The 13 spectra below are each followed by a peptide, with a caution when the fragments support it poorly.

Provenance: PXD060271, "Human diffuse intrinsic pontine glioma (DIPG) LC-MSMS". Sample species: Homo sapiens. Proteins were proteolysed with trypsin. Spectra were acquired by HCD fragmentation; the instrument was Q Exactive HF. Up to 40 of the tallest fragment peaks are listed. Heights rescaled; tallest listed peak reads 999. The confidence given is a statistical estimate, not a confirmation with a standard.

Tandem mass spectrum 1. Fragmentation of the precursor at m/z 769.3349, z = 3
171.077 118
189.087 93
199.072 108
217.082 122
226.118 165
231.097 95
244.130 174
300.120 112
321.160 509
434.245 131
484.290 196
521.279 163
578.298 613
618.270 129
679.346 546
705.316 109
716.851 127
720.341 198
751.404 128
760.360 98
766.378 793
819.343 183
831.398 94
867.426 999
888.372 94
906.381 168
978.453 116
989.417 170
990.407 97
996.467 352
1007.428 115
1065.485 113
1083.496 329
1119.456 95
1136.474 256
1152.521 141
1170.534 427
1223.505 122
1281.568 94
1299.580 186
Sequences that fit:
#1 DKTGTDSNSTESSETSTGSLC[+71.0371]K (prob. 0.75)
Labelled peaks:
171.077 118 int. ST-18
189.087 93 int. ST
199.072 108 int. TD-18
217.082 122 int. TD
226.118 165 b2-18
231.097 95 int. TE
244.130 174 b2
300.120 112 none
321.160 509 y2
434.245 131 y3
484.290 196 none
521.279 163 y4
578.298 613 y5
618.270 129 b6
679.346 546 y6
705.316 109 none
716.851 127 none
720.341 198 none
751.404 128 none
760.360 98 none
766.378 793 y7
819.343 183 b8
831.398 94 none
867.426 999 y8
888.372 94 b9-18
906.381 168 b9
978.453 116 y9-18
989.417 170 b10-18
990.407 97 b10-17
996.467 352 y9
1007.428 115 b10
1065.485 113 y10-18
1083.496 329 y10
1119.456 95 none
1136.474 256 b11
1152.521 141 y11-18
1170.534 427 y11
1223.505 122 b12
1281.568 94 y12-18
1299.580 186 y12

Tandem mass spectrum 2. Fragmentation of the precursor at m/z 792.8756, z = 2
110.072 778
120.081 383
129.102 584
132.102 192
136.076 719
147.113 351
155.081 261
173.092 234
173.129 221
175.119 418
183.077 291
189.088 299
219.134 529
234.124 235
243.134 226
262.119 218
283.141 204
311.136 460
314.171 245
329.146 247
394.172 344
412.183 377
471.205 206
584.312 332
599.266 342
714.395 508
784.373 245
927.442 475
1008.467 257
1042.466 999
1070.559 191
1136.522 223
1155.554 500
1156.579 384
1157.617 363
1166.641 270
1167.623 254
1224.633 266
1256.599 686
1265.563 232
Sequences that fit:
#1 EAQTLDSQIQETSI with a sodium ion in place of a proton (+21.982 Da); the site is not settled (prob. 0.90)
From protein: Microtubule-associated protein 4 (MAP4, P27816)
Labelled peaks:
110.072 778 none
120.081 383 none
129.102 584 none
132.102 192 y1
136.076 719 none
147.113 351 none
155.081 261 none
173.092 234 a2
173.129 221 none
175.119 418 none
183.077 291 b2-18
189.088 299 int. TS
219.134 529 y2
234.124 235 none
243.134 226 none
262.119 218 none
283.141 204 none
311.136 460 b3-18
314.171 245 none
329.146 247 b3
394.172 344 none
412.183 377 b4-18
471.205 206 y4
584.312 332 none
599.266 342 y5
714.395 508 none
784.373 245 none
927.442 475 y8
1008.467 257 none
1042.466 999 y9
1070.559 191 none
1136.522 223 none
1155.554 500 y10
1156.579 384 none
1157.617 363 none
1166.641 270 none
1167.623 254 none
1224.633 266 none
1256.599 686 y11
1265.563 232 b11

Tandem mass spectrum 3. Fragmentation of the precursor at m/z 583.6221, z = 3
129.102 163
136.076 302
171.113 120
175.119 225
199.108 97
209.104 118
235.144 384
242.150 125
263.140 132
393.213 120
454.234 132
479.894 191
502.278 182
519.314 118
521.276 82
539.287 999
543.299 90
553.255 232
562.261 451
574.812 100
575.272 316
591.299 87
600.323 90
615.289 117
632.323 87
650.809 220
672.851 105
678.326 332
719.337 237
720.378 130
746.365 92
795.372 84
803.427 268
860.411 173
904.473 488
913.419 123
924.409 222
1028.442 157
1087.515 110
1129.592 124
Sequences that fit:
#1 TPIHAAATNGHSEC[+71.0371]LR (prob. 0.70)
Labelled peaks:
129.102 163 none
136.076 302 none
171.113 120 a2
175.119 225 y1
199.108 97 b2
209.104 118 none
235.144 384 none
242.150 125 none
263.140 132 none
393.213 120 none
454.234 132 none
479.894 191 y13^3
502.278 182 b5-18
519.314 118 none
521.276 82 none
539.287 999 none
543.299 90 none
553.255 232 none
562.261 451 none
574.812 100 none
575.272 316 none
591.299 87 y4
600.323 90 none
615.289 117 y11^2
632.323 87 none
650.809 220 y12^2
672.851 105 none
678.326 332 y5
719.337 237 y13^2
720.378 130 none
746.365 92 none
795.372 84 none
803.427 268 none
860.411 173 none
904.473 488 none
913.419 123 none
924.409 222 none
1028.442 157 none
1087.515 110 none
1129.592 124 none

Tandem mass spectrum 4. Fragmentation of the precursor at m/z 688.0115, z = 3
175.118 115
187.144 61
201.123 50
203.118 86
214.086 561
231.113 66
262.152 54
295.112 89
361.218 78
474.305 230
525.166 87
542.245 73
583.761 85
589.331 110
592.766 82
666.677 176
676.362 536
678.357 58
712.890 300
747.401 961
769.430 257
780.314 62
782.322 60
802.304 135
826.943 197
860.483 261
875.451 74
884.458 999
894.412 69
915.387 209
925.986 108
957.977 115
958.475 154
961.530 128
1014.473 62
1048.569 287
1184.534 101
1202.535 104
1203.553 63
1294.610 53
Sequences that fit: no reliable match

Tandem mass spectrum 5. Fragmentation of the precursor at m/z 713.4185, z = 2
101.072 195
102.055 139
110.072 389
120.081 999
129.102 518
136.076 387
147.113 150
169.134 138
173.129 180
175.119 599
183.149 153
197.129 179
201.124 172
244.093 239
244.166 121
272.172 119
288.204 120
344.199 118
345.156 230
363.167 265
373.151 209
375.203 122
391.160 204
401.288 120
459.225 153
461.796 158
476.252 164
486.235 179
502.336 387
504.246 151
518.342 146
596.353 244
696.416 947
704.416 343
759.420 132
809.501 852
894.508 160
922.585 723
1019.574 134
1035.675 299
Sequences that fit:
#1 EGGFLLLH[+57.0215]TLLR (prob. 0.90)
Formula: C66H108N18O17
Mass error: +5.9 ppm
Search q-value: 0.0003
From protein: Fatty acid synthase (FASN, P49327)
Labelled peaks:
101.072 195 none
102.055 139 a1
110.072 389 immonium H
120.081 999 immonium F
129.102 518 none
136.076 387 none
147.113 150 none
169.134 138 none
173.129 180 none
175.119 599 y1
183.149 153 none
197.129 179 none
201.124 172 none
244.093 239 b3
244.166 121 none
272.172 119 none
288.204 120 y2
344.199 118 none
345.156 230 none
363.167 265 a4
373.151 209 b4-18
375.203 122 int. GGFL
391.160 204 b4
401.288 120 y3
459.225 153 none
461.796 158 y7^2
476.252 164 a5
486.235 179 b5-18
502.336 387 y4
504.246 151 b5
518.342 146 y8^2
596.353 244 none
696.416 947 y5
704.416 343 p-18^2
759.420 132 none
809.501 852 y6
894.508 160 none
922.585 723 y7
1019.574 134 none
1035.675 299 y8

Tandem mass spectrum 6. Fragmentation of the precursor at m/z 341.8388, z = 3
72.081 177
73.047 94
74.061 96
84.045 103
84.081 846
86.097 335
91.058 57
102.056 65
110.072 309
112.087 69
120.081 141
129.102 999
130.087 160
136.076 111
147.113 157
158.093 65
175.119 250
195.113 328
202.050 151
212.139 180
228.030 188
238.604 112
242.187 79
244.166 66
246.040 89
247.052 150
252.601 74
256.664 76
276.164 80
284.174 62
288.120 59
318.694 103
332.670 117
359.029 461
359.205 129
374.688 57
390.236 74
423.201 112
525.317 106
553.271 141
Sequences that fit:
#1 HNDHALSTK picked at isotope +1 (prob. 0.35)
Labelled peaks:
72.081 177 none
73.047 94 none
74.061 96 y1^2
84.045 103 none
84.081 846 immonium K-17
86.097 335 immonium L/I
91.058 57 none
102.056 65 none
110.072 309 immonium H
112.087 69 none
120.081 141 none
129.102 999 y1-18
130.087 160 y1-17
136.076 111 none
147.113 157 y1
158.093 65 none
175.119 250 none
195.113 328 none
202.050 151 none
212.139 180 none
228.030 188 none
238.604 112 none
242.187 79 none
244.166 66 none
246.040 89 none
247.052 150 none
252.601 74 b4^2
256.664 76 none
276.164 80 none
284.174 62 none
288.120 59 b5^2
318.694 103 none
332.670 117 none
359.029 461 none
359.205 129 none
374.688 57 none
390.236 74 none
423.201 112 none
525.317 106 none
553.271 141 none

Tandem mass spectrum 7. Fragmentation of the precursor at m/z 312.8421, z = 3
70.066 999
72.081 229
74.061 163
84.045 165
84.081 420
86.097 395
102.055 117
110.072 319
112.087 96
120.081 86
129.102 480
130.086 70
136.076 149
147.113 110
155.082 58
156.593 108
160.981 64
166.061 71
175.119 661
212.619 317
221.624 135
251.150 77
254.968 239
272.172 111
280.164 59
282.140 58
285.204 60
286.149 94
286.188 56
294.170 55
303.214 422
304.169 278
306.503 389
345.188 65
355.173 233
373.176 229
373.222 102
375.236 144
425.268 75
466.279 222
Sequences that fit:
#1 ERSPYKR picked at isotope +1 (prob. 0.95)
Formula: C40H66N14O12
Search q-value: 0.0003
From protein: Periphilin-1 (PPHLN1, Q8NEY8)
Labelled peaks:
70.066 999 immonium P
72.081 229 none
74.061 163 none
84.045 165 immonium E-18
84.081 420 immonium K-17
86.097 395 none
102.055 117 a1
110.072 319 none
112.087 96 immonium R-17
120.081 86 none
129.102 480 none
130.086 70 none
136.076 149 immonium Y
147.113 110 none
155.082 58 none
156.593 108 none
160.981 64 none
166.061 71 none
175.119 661 y1
212.619 317 none
221.624 135 none
251.150 77 none
254.968 239 none
272.172 111 none
280.164 59 none
282.140 58 none
285.204 60 y2-18
286.149 94 b2
286.188 56 y2-17
294.170 55 none
303.214 422 y2
304.169 278 none
306.503 389 p-18^3
345.188 65 a3
355.173 233 b3-18
373.176 229 b3
373.222 102 none
375.236 144 none
425.268 75 none
466.279 222 y3

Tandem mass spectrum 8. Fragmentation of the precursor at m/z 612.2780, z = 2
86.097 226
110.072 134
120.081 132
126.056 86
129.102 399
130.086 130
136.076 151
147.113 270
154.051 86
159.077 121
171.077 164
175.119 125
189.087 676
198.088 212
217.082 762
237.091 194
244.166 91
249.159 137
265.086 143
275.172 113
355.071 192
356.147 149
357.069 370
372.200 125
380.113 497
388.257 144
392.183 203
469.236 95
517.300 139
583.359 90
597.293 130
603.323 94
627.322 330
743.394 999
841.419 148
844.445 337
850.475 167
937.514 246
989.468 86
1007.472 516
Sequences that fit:
#1 SEM[+31.9898]TPEELQK (prob. 0.90)
Formula: C49H82N12O22S
Mass error: +2.2 ppm
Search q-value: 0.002
From protein: Small nuclear ribonucleoprotein Sm D2 (SNRPD2, P62316)
Labelled peaks:
86.097 226 immonium L/I
110.072 134 none
120.081 132 none
126.056 86 none
129.102 399 y1-18
130.086 130 y1-17
136.076 151 none
147.113 270 y1
154.051 86 none
159.077 121 none
171.077 164 none
175.119 125 none
189.087 676 a2
198.088 212 none
217.082 762 b2
237.091 194 int. M[+31.9898]T-28
244.166 91 none
249.159 137 none
265.086 143 int. M[+31.9898]T
275.172 113 y2
355.071 192 none
356.147 149 int. PEE
357.069 370 none
372.200 125 y6^2
380.113 497 b3
388.257 144 y3
392.183 203 none
469.236 95 none
517.300 139 y4
583.359 90 none
597.293 130 int. PEELQ
603.323 94 none
627.322 330 none
743.394 999 y6
841.419 148 none
844.445 337 y7
850.475 167 none
937.514 246 none
989.468 86 y8-18
1007.472 516 y8

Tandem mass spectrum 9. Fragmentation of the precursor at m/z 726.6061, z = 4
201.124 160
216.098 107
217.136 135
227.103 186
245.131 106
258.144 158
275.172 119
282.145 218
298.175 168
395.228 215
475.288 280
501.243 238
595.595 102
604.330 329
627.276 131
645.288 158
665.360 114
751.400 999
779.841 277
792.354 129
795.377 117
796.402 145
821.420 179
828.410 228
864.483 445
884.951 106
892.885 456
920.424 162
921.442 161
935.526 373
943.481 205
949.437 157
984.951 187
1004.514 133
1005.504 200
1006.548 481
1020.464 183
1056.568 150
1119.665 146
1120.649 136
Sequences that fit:
#1 SPLMSEFQSQISSNPELAAIFESIQK and a sodium ion in place of a proton (+21.982 Da), position not fixed by the fragments (prob. 0.90)
From protein: Cullin-associated NEDD8-dissociated protein 1 (CAND1, Q86VP6)
Labelled peaks:
201.124 160 int. IS
216.098 107 int. QS
217.136 135 int. LM-28
227.103 186 none
245.131 106 int. LM
258.144 158 y2-17
275.172 119 y2
282.145 218 none
298.175 168 b3
395.228 215 none
475.288 280 y4
501.243 238 none
595.595 102 none
604.330 329 y5
627.276 131 b6-18
645.288 158 b6
665.360 114 none
751.400 999 y6
779.841 277 none
792.354 129 b7
795.377 117 none
796.402 145 none
821.420 179 none
828.410 228 y15^2
864.483 445 y7
884.951 106 y16^2
892.885 456 none
920.424 162 b8
921.442 161 none
935.526 373 y8
943.481 205 none
949.437 157 none
984.951 187 none
1004.514 133 none
1005.504 200 none
1006.548 481 y9
1020.464 183 none
1056.568 150 none
1119.665 146 none
1120.649 136 none

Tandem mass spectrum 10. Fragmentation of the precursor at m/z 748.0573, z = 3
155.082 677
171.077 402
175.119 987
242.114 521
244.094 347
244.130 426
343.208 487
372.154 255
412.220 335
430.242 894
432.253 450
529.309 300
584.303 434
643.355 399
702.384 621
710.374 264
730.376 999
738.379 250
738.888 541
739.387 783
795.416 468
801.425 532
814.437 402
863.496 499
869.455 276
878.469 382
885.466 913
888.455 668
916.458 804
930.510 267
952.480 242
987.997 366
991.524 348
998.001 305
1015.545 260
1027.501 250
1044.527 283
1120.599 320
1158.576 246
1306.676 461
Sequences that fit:
#1 GPIAQWADGAISPN[+0.9840]GHRPQLR (prob. 0.90)
Formula: C98H152N32O29
Mass error: +4.4 ppm
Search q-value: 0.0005
Labelled peaks:
155.082 677 b2
171.077 402 none
175.119 987 y1
242.114 521 none
244.094 347 int. ADG
244.130 426 none
343.208 487 none
372.154 255 none
412.220 335 none
430.242 894 none
432.253 450 y7^2
529.309 300 none
584.303 434 none
643.355 399 none
702.384 621 y13^2
710.374 264 none
730.376 999 none
738.379 250 none
738.888 541 none
739.387 783 none
795.416 468 y15^2
801.425 532 none
814.437 402 none
863.496 499 y7
869.455 276 none
878.469 382 none
885.466 913 none
888.455 668 y16^2
916.458 804 none
930.510 267 none
952.480 242 y17^2
987.997 366 y18^2
991.524 348 none
998.001 305 none
1015.545 260 none
1027.501 250 none
1044.527 283 none
1120.599 320 none
1158.576 246 none
1306.676 461 none

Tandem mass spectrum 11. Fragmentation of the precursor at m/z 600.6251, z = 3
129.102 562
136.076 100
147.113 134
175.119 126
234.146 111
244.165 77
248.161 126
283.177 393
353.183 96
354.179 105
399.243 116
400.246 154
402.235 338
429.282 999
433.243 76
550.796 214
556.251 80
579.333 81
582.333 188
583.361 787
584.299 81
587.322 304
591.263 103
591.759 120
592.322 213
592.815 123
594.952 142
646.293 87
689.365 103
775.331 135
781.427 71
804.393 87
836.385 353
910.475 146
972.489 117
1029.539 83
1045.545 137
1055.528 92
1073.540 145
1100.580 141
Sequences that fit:
#1 KPRPSEGDEDC[+71.0371]LPASK (prob. 0.40)
Labelled peaks:
129.102 562 y1-18
136.076 100 none
147.113 134 y1
175.119 126 none
234.146 111 y2
244.165 77 none
248.161 126 none
283.177 393 none
353.183 96 none
354.179 105 none
399.243 116 none
400.246 154 none
402.235 338 y4
429.282 999 none
433.243 76 none
550.796 214 none
556.251 80 b10^2
579.333 81 none
582.333 188 none
583.361 787 none
584.299 81 none
587.322 304 none
591.263 103 none
591.759 120 none
592.322 213 none
592.815 123 none
594.952 142 p-17^3
646.293 87 none
689.365 103 y6
775.331 135 none
781.427 71 none
804.393 87 y7
836.385 353 y15^2
910.475 146 none
972.489 117 none
1029.539 83 none
1045.545 137 none
1055.528 92 none
1073.540 145 none
1100.580 141 none

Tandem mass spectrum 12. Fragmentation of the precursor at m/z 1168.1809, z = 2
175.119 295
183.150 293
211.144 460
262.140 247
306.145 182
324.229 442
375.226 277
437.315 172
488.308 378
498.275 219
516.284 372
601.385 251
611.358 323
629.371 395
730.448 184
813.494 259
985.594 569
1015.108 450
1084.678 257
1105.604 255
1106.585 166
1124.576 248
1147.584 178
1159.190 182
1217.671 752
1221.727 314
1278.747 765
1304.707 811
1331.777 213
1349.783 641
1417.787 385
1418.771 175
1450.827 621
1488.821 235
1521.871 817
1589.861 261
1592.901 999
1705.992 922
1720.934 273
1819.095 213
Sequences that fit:
#1 GFTPLILAATAGHVGVVEILLDK picked at isotope +1 (prob. 0.99)
Formula: C109H180N26O30
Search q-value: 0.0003
From protein: Ankyrin repeat and KH domain-containing protein 1 (ANKHD1, Q8IWZ3)
Labelled peaks:
175.119 295 none
183.150 293 int. PL-28
211.144 460 int. PL
262.140 247 y2
306.145 182 b3
324.229 442 int. PLI
375.226 277 y3
437.315 172 int. PLIL
488.308 378 y4
498.275 219 b5-18
516.284 372 b5
601.385 251 y5
611.358 323 y11^2
629.371 395 b6
730.448 184 y6
813.494 259 b8
985.594 569 y9
1015.108 450 y20^2
1084.678 257 y10
1105.604 255 none
1106.585 166 none
1124.576 248 none
1147.584 178 none
1159.190 182 none
1217.671 752 none
1221.727 314 y11
1278.747 765 y12
1304.707 811 none
1331.777 213 y13-18
1349.783 641 b14
1417.787 385 none
1418.771 175 none
1450.827 621 y14
1488.821 235 none
1521.871 817 y15
1589.861 261 none
1592.901 999 y16
1705.992 922 y17
1720.934 273 none
1819.095 213 y18

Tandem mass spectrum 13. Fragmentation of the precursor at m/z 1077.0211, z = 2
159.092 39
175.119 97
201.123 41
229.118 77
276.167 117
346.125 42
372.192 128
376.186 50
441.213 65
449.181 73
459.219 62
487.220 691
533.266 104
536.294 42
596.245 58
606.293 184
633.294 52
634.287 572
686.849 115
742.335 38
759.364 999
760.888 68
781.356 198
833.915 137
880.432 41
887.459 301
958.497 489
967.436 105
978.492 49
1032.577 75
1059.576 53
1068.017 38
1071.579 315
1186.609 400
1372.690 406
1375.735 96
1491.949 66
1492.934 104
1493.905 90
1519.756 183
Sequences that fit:
#1 [-18.0106]-EFLDFFWDIAKPEQETR (prob. 0.75)
Labelled peaks:
159.092 39 immonium W
175.119 97 y1
201.123 41 int. LD-28
229.118 77 int. LD
276.167 117 y2
346.125 42 none
372.192 128 b3
376.186 50 int. FLD
441.213 65 none
449.181 73 int. FWD
459.219 62 none
487.220 691 b4
533.266 104 y4
536.294 42 y9^2
596.245 58 none
606.293 184 a5
633.294 52 none
634.287 572 b5
686.849 115 y11^2
742.335 38 y6-17
759.364 999 y6
760.888 68 none
781.356 198 b6
833.915 137 y13^2
880.432 41 none
887.459 301 y7
958.497 489 y8
967.436 105 b7
978.492 49 none
1032.577 75 none
1059.576 53 none
1068.017 38 p-18^2
1071.579 315 y9
1186.609 400 y10
1372.690 406 y11
1375.735 96 none
1491.949 66 none
1492.934 104 none
1493.905 90 none
1519.756 183 y12